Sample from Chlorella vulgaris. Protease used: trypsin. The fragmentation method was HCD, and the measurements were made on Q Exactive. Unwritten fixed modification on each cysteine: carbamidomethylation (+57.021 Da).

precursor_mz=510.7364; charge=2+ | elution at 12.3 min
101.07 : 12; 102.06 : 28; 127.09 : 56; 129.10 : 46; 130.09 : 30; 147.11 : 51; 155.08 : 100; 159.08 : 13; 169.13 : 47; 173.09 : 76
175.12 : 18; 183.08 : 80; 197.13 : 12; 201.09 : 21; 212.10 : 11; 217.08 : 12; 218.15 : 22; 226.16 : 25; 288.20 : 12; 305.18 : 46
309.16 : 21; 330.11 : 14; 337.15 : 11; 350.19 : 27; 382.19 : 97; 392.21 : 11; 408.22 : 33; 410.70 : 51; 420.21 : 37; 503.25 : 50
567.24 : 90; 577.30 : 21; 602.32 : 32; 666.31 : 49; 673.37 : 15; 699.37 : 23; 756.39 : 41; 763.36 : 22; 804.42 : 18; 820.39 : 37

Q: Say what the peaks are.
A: 102.06 = a1, 127.09 = internal GP-CO, 129.10 = y1-H2O, 130.09 = y1-NH3, 147.11 = y1, 155.08 = internal GP, 159.08 = internal SA, 169.13 = internal PV-CO, 173.09 = a2, 183.08 = b2-H2O, 197.13 = internal PV, 201.09 = b2, 218.15 = y2, 305.18 = y3, 337.15 = b4-H2O, 350.19 = y7-CH4SO²⁺, 382.19 = y7²⁺, 410.70 = y8²⁺, 420.21 = y4, 503.25 = y5-CH4SO, 567.24 = y5, 602.32 = y6-CH4SO, 666.31 = y6, 699.37 = y7-CH4SO, 756.39 = y8-CH4SO, 763.36 = y7, 820.39 = y8

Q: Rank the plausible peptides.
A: EAGPVM(+15.99)DSAK (secure)

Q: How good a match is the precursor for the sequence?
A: The theoretical m/z is 510.7370, which gives an error of -1.1 ppm.

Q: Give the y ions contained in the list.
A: y1, y2, y3, y4, y5, y6, y7 and y8.